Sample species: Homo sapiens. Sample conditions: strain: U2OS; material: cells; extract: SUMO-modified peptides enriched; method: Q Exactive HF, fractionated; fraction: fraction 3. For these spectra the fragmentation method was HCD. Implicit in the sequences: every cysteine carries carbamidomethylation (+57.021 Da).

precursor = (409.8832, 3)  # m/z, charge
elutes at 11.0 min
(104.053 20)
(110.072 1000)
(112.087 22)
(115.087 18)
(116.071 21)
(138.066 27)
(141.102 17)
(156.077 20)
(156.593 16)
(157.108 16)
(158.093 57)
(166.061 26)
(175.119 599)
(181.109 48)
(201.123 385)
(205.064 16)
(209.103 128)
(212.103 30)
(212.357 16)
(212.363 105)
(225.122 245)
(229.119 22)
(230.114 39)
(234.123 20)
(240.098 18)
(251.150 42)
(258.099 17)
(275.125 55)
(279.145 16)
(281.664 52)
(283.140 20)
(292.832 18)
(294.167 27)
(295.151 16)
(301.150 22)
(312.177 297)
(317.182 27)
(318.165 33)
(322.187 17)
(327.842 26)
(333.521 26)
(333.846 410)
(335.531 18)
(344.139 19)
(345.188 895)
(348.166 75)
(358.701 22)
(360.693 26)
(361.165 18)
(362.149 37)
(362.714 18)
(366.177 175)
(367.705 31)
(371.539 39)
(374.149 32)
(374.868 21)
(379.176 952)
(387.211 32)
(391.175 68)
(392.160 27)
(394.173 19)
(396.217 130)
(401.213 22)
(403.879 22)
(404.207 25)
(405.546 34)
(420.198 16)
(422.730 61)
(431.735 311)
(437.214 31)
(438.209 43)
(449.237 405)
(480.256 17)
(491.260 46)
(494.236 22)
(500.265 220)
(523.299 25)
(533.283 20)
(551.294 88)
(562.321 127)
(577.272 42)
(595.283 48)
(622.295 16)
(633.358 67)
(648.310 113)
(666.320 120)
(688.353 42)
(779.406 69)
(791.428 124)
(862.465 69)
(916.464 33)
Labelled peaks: y1 +R = 175.119 | y2 +H = 312.177 | y2 2+ = 156.593 | y3 +H = 449.237 | y3 2+ = 225.122 | y4 +L = 562.321 | y4 2+ = 281.664 | y5 +A = 633.358 | y5 2+ = 317.182 | y6 2+ +T = 367.705 | y7 +G = 791.428 | y7 2+ = 396.217 | y8 +A = 862.465 | y8 2+ = 431.735 | y9 2+ +H = 500.265 | y9 3+ = 333.846 | y10 3+ +L = 371.539 | b2 +DL = 229.119 | b3 +H = 366.177 | b4 +A = 437.214 | b5 +G = 494.236 | b6 +T = 595.283 | b7 +A = 666.320 | b8 +L = 779.406 | b9 +H = 916.464 | y1-H2O = 157.108 | y1-NH3 = 158.093 | y2-H2O = 294.167 | y2-NH3 = 295.151 | y6-H2O 2+ = 358.701 | y7-H2O 2+ = 387.211 | y8-H2O 2+ = 422.730 | y9-H2O 2+ = 491.260 | b3-H2O = 348.166 | b6-H2O = 577.272 | b7-H2O = 648.310 | a2 = 201.123 | p-H2O 3+ = 403.879 | p-NH3 3+ = 404.207 | HA-CO internal = 181.109 | HA internal = 209.103 | AGT-H2O internal = 212.103 | AGT internal = 230.114 | LH internal = 251.150 | HH internal = 275.125 | AGTA internal = 301.150 | LHA internal = 322.187 | immonium H = 110.072 | immonium R-NH3 = 112.087
Hits:
* DLHAGTALHHR: 99%
Modifications: none
Formula: C52H82N20O15
Mass error: +0.7 ppm
Share of listed intensity explained: 67%
Species: Homo sapiens
Precursor neutral mass: 1226.628 Da
Residues whose order the peaks leave open: none